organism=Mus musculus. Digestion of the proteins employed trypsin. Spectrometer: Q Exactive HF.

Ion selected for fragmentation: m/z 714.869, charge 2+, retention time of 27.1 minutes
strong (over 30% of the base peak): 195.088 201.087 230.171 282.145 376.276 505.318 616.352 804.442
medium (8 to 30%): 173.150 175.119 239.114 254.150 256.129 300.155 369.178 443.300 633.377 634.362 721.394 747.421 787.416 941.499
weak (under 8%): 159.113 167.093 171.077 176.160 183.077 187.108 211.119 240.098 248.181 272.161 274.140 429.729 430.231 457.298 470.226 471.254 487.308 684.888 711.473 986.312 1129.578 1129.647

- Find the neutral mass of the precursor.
  1427.723 Da. Working: subtract the proton mass 1.00728 from the m/z, then multiply by 2.

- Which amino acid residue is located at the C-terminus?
  The residue is lysine (K).

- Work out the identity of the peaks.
  y(1)+: 376.276
y(2)+: 505.318
y(3)+: 633.377
y(4)+: 747.421
y(5)+: 804.442
y(6)+: 941.499
y(6)++: 471.254
y(8)+: 1129.578
b(2)+: 201.087
b(3)+: 300.155
y(2)-H2O+: 487.308
y(3)-NH3+: 616.352
y(5)-NH3+: 787.416
b(2)-H2O+: 183.077
b(3)-H2O+: 282.145
b(4)-H2O+: 369.178
b(5)-H2O+: 470.226
a(3)+: 272.161
int(SV-CO): 159.113
int(HG-CO): 167.093
int(SV): 187.108
int(HG): 195.088
int(TH-CO): 211.119
int(TH): 239.114
int(SVS-H2O): 256.129
int(SVS): 274.140
intact tag: 230.171

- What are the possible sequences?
  (+42.01)-ASVSTHGNQEK(+229.16)
Estimated confidence: almost certain